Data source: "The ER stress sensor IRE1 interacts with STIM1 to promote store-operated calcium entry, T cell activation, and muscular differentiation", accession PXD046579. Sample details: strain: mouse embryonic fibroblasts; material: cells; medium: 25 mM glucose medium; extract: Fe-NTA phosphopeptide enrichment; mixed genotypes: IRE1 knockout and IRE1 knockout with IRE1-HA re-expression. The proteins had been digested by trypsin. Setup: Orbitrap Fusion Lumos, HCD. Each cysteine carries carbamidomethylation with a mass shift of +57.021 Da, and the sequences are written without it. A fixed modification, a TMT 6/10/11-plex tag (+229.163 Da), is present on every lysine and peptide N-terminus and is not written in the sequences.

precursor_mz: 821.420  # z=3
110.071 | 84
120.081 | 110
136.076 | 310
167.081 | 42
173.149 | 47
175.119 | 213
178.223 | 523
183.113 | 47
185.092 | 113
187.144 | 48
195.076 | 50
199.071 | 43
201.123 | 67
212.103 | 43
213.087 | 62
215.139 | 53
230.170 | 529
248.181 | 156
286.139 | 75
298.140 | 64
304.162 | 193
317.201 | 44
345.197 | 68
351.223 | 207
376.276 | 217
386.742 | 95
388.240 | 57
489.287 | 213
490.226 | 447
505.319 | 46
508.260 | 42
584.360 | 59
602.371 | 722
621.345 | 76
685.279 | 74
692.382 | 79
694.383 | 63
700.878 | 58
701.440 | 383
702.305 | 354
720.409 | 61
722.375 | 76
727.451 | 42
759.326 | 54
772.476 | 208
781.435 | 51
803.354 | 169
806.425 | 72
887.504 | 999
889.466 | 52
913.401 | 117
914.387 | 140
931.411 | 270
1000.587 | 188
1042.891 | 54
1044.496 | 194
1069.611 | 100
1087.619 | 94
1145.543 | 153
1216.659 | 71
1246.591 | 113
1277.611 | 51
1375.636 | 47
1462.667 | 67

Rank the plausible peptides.
SATIVADLSETTIQTPDGEER
Estimated confidence: 99%

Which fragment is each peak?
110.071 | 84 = none
120.081 | 110 = none
136.076 | 310 = none
167.081 | 42 = none
173.149 | 47 = none
175.119 | 213 = y1
178.223 | 523 = none
183.113 | 47 = internal LS-18
185.092 | 113 = internal PD-28
187.144 | 48 = internal TI-28
195.076 | 50 = none
199.071 | 43 = none
201.123 | 67 = internal LS
212.103 | 43 = none
213.087 | 62 = internal PD
215.139 | 53 = internal TI
230.170 | 529 = intact tag
248.181 | 156 = none
286.139 | 75 = internal VAD
298.140 | 64 = none
304.162 | 193 = y2
317.201 | 44 = b1
345.197 | 68 = none
351.223 | 207 = none
376.276 | 217 = none
386.742 | 95 = none
388.240 | 57 = b2
489.287 | 213 = b3
490.226 | 447 = y4
505.319 | 46 = none
508.260 | 42 = none
584.360 | 59 = b4-18
602.371 | 722 = b4
621.345 | 76 = none
685.279 | 74 = y6-17
692.382 | 79 = none
694.383 | 63 = none
700.878 | 58 = none
701.440 | 383 = b5
702.305 | 354 = y6
720.409 | 61 = none
722.375 | 76 = none
727.451 | 42 = none
759.326 | 54 = none
772.476 | 208 = b6
781.435 | 51 = none
803.354 | 169 = y7
806.425 | 72 = none
887.504 | 999 = b7
889.466 | 52 = none
913.401 | 117 = y8-18
914.387 | 140 = y8-17
931.411 | 270 = y8
1000.587 | 188 = b8
1042.891 | 54 = none
1044.496 | 194 = y9
1069.611 | 100 = b9-18
1087.619 | 94 = b9
1145.543 | 153 = y10
1216.659 | 71 = b10
1246.591 | 113 = y11
1277.611 | 51 = none
1375.636 | 47 = y12
1462.667 | 67 = y13

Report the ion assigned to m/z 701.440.
The ion observed at m/z 701.440 is b5. It represents the first 5 residues (SATIV), charge 1+.

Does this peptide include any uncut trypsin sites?
Zero.

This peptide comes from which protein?
Aladin (Aaas, P58742), residues 374 to 394.